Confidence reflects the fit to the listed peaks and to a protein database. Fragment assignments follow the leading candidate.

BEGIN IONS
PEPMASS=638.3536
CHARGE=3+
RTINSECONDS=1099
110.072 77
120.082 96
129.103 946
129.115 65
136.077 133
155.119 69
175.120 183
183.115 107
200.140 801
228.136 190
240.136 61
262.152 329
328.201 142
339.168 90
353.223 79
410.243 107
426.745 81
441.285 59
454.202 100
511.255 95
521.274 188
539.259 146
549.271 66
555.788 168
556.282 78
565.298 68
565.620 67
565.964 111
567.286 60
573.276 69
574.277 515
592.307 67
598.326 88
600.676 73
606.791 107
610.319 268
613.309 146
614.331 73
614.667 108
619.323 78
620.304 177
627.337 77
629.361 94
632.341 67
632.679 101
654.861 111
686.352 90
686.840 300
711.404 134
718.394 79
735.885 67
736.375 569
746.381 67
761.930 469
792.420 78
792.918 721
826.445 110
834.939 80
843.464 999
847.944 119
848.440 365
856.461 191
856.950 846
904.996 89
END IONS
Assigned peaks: {"y1 +R": 175.120, "y2 +S": 262.152, "y5 +NKD": 619.323, "y6 +V": 718.394, "y11^2+": 654.861, "y12^2+ +I": 711.404, "y13^2+ +T": 761.930, "y14^2+ +Y": 843.464, "b2 +NI": 228.136, "b10^2+": 598.326, "b14^2+": 826.445, "y14-NH3^2+": 834.939, "a2": 200.140, "precursor-H2O^3+": 632.341, "precursor-NH3^3+": 632.679, "imm H": 110.072, "imm R": 129.115, "imm Y": 136.077}
Sequence: NIYTILRSPHVNKDSR
Probability: 0.99
PTMs: none
Chemical formula: C83H137N27O25
Calculated monoisotopic mass: 1912.0279 Da
Share of listed intensity explained: 33%
Bonds covered: 8 of 15
Taxon: Acididesulfobacillus acetoxydans

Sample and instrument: Taxon: Acididesulfobacillus acetoxydans. Sample details: strain: DSM 29876; material: cells; medium: anoxic basal medium with glycerol and yeast extract; time: mid-exponential phase; treatment: sulfate as electron acceptor (20 mM sulfate). Proteins were proteolysed with trypsin. Which instrument and fragmentation? Orbitrap Exploris 480 and HCD.